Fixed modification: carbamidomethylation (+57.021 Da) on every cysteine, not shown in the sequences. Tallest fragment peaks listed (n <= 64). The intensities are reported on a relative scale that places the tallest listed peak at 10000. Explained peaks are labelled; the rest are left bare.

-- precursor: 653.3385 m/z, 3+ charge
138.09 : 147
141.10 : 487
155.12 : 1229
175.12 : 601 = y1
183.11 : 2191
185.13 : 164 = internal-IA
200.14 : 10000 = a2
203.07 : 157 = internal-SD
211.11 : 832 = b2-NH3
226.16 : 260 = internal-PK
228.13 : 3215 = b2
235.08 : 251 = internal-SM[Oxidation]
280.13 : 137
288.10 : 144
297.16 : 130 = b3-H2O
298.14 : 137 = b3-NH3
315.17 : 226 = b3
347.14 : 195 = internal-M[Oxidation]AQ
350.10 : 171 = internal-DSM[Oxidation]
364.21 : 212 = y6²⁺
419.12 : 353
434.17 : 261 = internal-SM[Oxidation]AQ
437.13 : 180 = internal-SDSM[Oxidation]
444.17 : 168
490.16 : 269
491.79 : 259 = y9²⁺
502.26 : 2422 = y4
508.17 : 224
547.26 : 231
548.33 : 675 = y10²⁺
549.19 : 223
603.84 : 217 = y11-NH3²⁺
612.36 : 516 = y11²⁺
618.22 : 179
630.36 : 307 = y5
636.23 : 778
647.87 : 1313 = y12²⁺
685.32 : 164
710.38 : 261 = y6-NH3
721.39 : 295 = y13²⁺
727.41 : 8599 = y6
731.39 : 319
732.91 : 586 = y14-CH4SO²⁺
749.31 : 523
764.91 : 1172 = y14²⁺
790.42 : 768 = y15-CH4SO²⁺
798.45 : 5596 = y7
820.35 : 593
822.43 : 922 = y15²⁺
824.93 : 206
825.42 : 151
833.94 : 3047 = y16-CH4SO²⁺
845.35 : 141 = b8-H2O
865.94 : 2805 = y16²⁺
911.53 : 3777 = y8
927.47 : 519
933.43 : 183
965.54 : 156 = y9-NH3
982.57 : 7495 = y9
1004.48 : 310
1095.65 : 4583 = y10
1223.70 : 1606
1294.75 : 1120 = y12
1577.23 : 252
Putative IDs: {"NLSDSM[Oxidation]AQIALAPKPTER": "99%"}
Modified residues: oxidation on M6
Chemical formula: C82H140N24O29S
Calculated monoisotopic mass: 1956.9939 Da
Mass error: -0.1 ppm
Intensity explained: 85%
Cleavages seen: 14 of 17
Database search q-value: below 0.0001
Observed mass: 1956.994 Da

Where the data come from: Organism(s): Sordaria macrospora. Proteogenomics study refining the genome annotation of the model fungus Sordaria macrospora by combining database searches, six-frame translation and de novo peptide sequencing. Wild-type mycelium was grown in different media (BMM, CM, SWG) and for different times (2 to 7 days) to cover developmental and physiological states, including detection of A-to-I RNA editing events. Conditions of this sample: strain: R19027 (wild type); genotype: wild type; genome: PRJNA391581; material: mycelium; time: 7 days; medium: BMM liquid medium; method: trypsin digestion, pH 8. Proteolysis: trypsin.